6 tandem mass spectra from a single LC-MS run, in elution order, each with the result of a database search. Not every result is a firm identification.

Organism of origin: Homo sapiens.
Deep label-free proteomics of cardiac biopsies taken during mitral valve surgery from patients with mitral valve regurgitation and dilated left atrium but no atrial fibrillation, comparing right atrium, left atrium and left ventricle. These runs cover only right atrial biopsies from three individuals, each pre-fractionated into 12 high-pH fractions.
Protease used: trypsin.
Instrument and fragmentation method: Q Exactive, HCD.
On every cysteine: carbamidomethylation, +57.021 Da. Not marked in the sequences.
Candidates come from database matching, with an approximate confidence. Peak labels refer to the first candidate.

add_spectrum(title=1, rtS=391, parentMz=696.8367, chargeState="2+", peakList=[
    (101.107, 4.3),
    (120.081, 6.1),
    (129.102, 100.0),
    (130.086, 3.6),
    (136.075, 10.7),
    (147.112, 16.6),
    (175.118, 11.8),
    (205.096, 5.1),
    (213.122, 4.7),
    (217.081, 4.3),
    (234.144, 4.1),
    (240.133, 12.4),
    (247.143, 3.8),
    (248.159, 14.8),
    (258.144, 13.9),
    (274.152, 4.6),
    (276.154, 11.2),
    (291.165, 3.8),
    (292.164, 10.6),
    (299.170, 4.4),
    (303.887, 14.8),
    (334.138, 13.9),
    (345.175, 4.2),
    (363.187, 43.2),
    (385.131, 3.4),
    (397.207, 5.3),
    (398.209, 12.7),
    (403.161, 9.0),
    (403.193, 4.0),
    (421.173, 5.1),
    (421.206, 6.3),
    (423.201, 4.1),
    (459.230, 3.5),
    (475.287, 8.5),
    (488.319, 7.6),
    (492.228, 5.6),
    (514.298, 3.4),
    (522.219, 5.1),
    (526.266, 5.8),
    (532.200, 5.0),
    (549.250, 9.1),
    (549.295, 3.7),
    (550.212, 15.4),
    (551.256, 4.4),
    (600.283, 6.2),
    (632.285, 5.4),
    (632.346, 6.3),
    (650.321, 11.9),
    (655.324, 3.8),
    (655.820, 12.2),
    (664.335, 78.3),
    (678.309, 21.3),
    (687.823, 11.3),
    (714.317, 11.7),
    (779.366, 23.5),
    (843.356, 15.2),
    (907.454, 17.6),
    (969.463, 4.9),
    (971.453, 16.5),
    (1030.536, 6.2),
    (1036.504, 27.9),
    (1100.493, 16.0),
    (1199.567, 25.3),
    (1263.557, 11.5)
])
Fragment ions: a1 101.107 | Y immonium 136.075 | y1 175.118 | b2-18 274.152 | b2 292.164 | b3-18 403.193 | b3 421.206 | y3 423.201 | EYQT internal 522.219 | b4 549.295 | y4 551.256 | y9-64(2+) 600.283 | y9(2+) 632.285 | y5-64 650.321 | p-64(2+) 664.335 | p-17(2+) 687.823 | y5 714.317 | y6-64 779.366 | y6 843.356 | y7-64 907.454 | b7 969.463 | y7 971.453 | y8-64 1036.504 | y8 1100.493 | y9-64 1199.567 | y9 1263.557
Peptide call: KYEKEYQTM[Oxidation]R via the M+1 peak - secure, 99%
Modified residues: oxidation on M9 | Chemical formula: C60H94N16O20S | From protein: Rab GTPase-activating protein 1-like (RABGAP1L, Q5R372) | Precursor neutral mass: 1391.659 Da (M+1 peak)

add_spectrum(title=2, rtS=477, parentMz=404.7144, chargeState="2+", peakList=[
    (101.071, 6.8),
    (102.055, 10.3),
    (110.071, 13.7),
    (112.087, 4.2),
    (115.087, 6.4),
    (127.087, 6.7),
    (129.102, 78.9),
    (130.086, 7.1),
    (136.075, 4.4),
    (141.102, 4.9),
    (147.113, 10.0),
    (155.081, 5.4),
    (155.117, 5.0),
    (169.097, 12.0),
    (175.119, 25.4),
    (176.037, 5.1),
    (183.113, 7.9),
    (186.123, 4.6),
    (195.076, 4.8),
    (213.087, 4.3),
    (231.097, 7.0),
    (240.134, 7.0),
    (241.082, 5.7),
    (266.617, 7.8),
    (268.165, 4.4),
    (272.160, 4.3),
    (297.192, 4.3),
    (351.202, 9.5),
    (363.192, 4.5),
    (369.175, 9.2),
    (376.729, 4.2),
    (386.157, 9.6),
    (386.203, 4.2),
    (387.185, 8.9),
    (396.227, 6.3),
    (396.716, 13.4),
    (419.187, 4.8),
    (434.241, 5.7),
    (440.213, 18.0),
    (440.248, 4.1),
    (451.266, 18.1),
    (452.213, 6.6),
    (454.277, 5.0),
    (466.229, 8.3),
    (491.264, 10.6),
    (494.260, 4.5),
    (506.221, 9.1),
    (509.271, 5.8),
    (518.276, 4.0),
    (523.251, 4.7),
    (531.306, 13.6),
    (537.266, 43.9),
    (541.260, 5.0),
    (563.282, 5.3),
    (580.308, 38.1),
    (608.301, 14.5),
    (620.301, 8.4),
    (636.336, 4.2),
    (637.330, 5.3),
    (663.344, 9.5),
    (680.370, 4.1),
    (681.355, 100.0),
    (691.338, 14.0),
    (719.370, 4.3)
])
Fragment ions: y1-18 129.102 | y1-17 130.086 | y1 147.113 | b2-18 183.113 | b3 272.160 | b4-17 369.175 | b4 386.203 | y4 537.266 | y5 608.301
Peptide call: TVANM[Dioxidation]IK - uncertain, 40%
Precursor neutral mass: 807.414 Da

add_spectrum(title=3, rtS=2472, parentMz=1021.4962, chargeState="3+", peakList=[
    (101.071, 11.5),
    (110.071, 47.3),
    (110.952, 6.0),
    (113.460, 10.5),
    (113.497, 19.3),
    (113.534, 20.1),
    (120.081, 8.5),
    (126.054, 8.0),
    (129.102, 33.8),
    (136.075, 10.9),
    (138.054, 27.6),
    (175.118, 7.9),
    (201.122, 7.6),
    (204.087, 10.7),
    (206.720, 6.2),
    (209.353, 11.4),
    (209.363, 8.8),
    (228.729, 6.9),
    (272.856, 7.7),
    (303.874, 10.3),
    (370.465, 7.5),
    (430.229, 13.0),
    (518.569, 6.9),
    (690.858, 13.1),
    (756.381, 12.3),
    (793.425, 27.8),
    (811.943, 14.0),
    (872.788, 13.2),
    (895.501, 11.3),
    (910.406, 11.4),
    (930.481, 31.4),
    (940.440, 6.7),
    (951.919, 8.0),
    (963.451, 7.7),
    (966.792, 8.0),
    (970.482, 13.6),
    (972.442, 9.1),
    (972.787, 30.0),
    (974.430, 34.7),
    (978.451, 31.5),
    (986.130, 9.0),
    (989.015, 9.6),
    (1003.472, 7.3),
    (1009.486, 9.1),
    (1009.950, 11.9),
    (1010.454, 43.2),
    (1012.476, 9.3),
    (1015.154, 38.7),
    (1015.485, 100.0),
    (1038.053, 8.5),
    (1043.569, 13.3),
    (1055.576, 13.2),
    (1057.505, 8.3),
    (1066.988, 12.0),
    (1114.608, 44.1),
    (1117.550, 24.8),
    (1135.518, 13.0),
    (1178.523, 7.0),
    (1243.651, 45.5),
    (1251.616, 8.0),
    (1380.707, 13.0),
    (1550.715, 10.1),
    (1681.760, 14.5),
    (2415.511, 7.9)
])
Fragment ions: Q immonium 101.071 | H immonium 110.071 | F immonium 120.081 | y1-18 129.102 | y11(2+) 690.858 | y12(2+) 756.381 | y6 793.425 | y7 930.481 | b8 970.482 | b16(2+) 974.430 | b17(2+) 1009.950 | b17(2+) M+1 1010.454 | p-18(3+) 1015.154 | p-17(3+) 1015.485 | y8 1043.569 | y9 1114.608 | b9 1117.550 | y10 1243.651 | y11 1380.707 | b13 1550.715 | b14 1681.760
Peptide call: SRWQQGNIFSCSVMHEALHNRFTQK via the M+1 peak - probable, 90%
Modified residues: only the fixed ones | Chemical formula: C132H201N43O38S2 | From protein: Immunoglobulin heavy constant gamma 3 (IGHG3, P01860) | Precursor neutral mass: 3061.467 Da (M+1 peak)

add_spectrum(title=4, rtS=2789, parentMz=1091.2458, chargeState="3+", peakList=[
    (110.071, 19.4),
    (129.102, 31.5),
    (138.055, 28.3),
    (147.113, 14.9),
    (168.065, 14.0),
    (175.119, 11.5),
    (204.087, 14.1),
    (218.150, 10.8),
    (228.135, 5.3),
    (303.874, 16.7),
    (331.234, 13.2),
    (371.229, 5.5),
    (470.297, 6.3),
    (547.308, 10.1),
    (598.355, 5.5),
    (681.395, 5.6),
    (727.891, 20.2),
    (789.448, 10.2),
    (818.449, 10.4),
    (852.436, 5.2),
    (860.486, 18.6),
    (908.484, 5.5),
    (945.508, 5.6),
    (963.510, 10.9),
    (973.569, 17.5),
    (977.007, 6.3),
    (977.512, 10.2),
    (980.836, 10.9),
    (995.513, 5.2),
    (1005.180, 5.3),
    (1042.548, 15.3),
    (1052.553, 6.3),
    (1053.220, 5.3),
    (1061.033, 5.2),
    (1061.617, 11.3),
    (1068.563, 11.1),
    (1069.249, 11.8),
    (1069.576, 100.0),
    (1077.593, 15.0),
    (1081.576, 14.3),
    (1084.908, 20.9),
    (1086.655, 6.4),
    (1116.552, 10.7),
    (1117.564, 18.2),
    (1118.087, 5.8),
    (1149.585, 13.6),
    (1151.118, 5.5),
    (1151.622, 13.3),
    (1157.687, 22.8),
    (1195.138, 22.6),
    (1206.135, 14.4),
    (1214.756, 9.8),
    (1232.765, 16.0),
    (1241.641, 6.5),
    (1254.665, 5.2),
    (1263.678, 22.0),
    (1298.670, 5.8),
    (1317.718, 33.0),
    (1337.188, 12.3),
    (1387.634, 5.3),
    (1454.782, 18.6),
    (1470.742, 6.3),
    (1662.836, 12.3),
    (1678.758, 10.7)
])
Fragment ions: H immonium 110.071 | y1-18 129.102 | y1 147.113 | y2 218.150 | y3 331.234 | b3 371.229 | b4 470.297 | y5 547.308 | b5 598.355 | b6-64 681.395 | y7 789.448 | b7-64 818.449 | y8 860.486 | b15(2+) 908.484 | y17-18(2+) 963.510 | y9 973.569 | b16(2+) 977.007 | b16(2+) M+1 977.512 | b9-64 1052.553 | p-64(3+) 1069.249 | p-64(3+) M+1 1069.576 | y19(2+) 1077.593 | p-17(3+) 1084.908 | y10 1086.655 | b9 1116.552 | b9 M+1 1117.564 | y20(2+) 1151.118 | y20(2+) M+1 1151.622 | y11 1157.687 | y22-17(2+) 1254.665 | y12 1317.718 | y13 1454.782
Peptide call: LKEVQM[Oxidation]HSFPLQFTLHCALLANKTDLAK via the M+2 peak - favoured, 80% or LKEVQM[Oxidation]HSFPLQ[Deamidated]FTLHCALLANKTDLAK via the M+1 peak - outside chance, 15%
Either deamidation, or the instrument picked a heavier isotope.
From protein: Leucine-rich PPR motif-containing protein, mitochondrial (LRPPRC, P42704) | Precursor neutral mass: 3270.716 Da (M+2 peak)

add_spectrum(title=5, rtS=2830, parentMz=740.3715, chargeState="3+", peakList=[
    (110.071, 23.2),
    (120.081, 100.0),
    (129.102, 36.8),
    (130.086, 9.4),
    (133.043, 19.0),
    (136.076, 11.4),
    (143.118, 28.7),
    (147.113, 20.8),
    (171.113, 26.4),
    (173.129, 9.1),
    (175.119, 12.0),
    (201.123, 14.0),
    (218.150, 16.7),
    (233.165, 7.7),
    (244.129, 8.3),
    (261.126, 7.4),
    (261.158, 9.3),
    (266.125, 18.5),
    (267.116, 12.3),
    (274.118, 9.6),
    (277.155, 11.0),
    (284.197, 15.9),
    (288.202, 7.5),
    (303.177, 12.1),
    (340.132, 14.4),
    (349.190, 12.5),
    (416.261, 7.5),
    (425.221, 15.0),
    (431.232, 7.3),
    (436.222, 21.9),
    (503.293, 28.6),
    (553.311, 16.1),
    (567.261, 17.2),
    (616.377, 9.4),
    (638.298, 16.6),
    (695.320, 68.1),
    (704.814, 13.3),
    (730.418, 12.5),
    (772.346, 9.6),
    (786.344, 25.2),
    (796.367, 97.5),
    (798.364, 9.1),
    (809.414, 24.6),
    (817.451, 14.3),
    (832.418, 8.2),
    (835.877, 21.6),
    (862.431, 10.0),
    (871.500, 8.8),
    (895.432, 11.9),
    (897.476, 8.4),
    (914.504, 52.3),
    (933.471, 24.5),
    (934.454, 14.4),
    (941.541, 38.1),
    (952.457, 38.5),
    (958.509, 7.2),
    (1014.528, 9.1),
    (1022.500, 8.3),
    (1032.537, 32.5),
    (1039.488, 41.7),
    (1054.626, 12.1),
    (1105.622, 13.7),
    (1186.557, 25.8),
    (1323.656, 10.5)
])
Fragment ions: F immonium 120.081 | y1-18 129.102 | y1-17 130.086 | a2 143.118 | y1 147.113 | b2 171.113 | y2-17 201.123 | y2 218.150 | KD internal 244.129 | LM[Oxidation] internal 261.126 | b3 284.197 | y3 349.190 | b4 431.232 | y4 436.222 | y5 567.261 | y6 638.298 | y7 695.320 | y8 796.367 | b8 832.418 | y9 895.432 | b9 933.471 | y10-18 934.454 | y10 952.457 | b10-18 1014.528 | b10 1032.537 | y11 1039.488 | y12 1186.557 | b13 1323.656
Peptide call: AVLM[Oxidation]GTKDTVFSGVTGAMSMAK via the M+1 peak - secure, 99%
Modified residues: oxidation on M4 | Chemical formula: C94H160N24O31S3 | From protein: Perilipin-4 (PLIN4, Q96Q06) | Precursor neutral mass: 2218.093 Da (M+1 peak)

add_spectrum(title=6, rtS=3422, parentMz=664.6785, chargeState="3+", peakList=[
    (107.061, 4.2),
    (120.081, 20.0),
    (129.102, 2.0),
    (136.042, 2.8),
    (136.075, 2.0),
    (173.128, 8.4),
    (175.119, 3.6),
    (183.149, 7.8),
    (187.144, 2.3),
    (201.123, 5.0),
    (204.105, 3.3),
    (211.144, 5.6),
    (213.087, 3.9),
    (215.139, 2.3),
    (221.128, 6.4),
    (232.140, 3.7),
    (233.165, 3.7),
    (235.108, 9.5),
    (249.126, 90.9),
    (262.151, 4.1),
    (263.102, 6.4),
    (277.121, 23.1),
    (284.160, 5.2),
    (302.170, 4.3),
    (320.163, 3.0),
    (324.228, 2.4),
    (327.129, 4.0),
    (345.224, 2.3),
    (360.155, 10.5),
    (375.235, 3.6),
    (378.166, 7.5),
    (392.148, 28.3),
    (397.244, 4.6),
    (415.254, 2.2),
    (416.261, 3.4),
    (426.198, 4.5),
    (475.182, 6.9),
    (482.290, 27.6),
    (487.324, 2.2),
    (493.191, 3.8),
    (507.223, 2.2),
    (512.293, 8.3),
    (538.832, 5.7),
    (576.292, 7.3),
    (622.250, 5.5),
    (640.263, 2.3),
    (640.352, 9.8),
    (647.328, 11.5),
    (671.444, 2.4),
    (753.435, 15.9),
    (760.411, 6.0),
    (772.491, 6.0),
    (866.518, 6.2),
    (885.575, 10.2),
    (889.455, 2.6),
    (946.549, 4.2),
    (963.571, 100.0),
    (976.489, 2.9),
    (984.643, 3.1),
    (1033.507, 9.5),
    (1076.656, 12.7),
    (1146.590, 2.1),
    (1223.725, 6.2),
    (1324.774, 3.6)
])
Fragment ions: F immonium 120.081 | a1 136.042 | IS-28 internal 173.128 | y1 175.119 | LP-28 internal 183.149 | IS internal 201.123 | LP internal 211.144 | DF-28 internal 235.108 | a2 249.126 | y2 262.151 | DF internal 263.102 | b2 277.121 | LPI internal 324.228 | FET-18 internal 360.155 | y3 375.235 | FET internal 378.166 | b3 392.148 | y8(2+) 482.290 | DFET internal 493.191 | y4 512.293 | y9(2+) 538.832 | y5 640.352 | y6 753.435 | y7 866.518 | y8-17 946.549 | y8 963.571 | y9 1076.656 | y10 1223.725 | y11 1324.774
Peptide call: M[Dioxidation]LDFETFLPILQHISR - probable, 90%
Modified residues: dioxidation on M1 | Chemical formula: C91H142N22O26S | From protein: Myosin light chain 4 (MYL4, P12829) | Precursor neutral mass: 1991.014 Da